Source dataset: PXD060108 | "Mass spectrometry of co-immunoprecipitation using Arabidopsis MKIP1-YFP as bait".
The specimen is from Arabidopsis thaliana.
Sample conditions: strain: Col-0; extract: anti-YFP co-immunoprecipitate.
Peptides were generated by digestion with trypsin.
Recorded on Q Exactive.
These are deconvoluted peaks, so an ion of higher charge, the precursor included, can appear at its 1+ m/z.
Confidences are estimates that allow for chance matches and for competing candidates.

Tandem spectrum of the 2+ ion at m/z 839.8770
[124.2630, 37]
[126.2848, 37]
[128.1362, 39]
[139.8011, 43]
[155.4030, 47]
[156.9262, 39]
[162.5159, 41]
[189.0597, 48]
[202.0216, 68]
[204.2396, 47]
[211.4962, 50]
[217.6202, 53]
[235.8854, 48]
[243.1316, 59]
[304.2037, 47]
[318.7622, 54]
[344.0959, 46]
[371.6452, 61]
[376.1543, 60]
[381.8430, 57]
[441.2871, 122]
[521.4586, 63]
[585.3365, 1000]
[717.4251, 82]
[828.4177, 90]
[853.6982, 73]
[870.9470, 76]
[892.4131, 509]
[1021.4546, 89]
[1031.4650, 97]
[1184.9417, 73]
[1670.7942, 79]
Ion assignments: y5 (585.3365), y9 (1031.4650), b2 +IE (243.1316)
Best candidate: IEEEFDESDPPFPK 60%; alternatively something else 40%
Neutral mass: 1677.739 Da